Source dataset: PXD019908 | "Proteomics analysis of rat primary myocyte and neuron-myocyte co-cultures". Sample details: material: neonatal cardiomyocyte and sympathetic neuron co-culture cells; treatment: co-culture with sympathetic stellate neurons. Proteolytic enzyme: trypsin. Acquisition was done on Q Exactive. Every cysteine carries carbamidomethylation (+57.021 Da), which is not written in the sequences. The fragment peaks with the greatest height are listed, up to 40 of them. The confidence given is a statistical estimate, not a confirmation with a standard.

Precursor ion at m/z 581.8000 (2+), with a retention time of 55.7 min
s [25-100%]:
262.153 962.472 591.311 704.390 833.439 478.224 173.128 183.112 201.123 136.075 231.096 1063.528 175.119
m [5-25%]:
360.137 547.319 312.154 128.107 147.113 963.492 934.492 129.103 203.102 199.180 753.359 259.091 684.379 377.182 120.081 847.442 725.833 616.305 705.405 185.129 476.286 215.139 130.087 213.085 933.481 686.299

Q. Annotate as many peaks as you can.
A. 175.119 -> y(1), 262.153 -> y(2), 377.182 -> y(3), 478.224 -> y(4), 591.311 -> y(5), 704.390 -> y(6), 833.439 -> y(7), 962.472 -> y(8), 1063.528 -> y(9), 201.123 -> b(2), 183.112 -> b(2)-18, 312.154 -> b(3)-18, 173.128 -> a(2), 203.102 -> int(TE-28), 213.085 -> int(TE-18), 215.139 -> int(LT), 231.096 -> int(TE), 259.091 -> int(EE), 360.137 -> int(TEE)

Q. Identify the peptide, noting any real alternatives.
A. VTEELLTDSR [firm, 99%]

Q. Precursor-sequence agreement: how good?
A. m/z (calc) = 581.8011; error = -2.0 ppm.